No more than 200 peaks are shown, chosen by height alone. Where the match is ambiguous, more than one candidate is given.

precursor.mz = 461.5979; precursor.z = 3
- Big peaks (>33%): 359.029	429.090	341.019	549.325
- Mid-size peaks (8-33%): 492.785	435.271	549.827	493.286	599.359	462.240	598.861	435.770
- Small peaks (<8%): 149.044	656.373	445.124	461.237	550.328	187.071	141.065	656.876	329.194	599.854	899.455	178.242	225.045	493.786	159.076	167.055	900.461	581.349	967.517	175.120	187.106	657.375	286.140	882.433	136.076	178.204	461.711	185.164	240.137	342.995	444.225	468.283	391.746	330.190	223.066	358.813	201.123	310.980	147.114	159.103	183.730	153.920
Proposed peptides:
* ADVLDSALLRPGR 0.99
Molecular formula: C59H103N19O19 | Calculated mass: 1381.7678 Da | Bond coverage: 7 of 12 | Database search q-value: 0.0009 | Stretches of unproven order: S6-R10, P11-G12
What each peak is: 159.08 a2; 175.12 y1; 187.07 b2; 286.14 b3; 329.19 y3; 435.27 y8^2; 435.77 y8^2 isotope; 492.79 y9^2; 493.29 y9^2 isotope; 493.79 y9^2 2nd isotope; 549.33 y10^2; 549.83 y10^2 isotope; 550.33 y10^2 2nd isotope; 581.35 y5-NH3; 598.86 y11^2; 599.36 y11^2 isotope; 656.37 y12^2; 656.88 y12^2 isotope; 657.38 y12^2 2nd isotope

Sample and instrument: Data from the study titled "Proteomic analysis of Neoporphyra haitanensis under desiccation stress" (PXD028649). Organism: Pyropia haitanensis. Experimental condition: material: thalli; treatment: hydrated (control). The proteins had been digested by trypsin. Fragmentation: HCD; instrument: Orbitrap Fusion Lumos.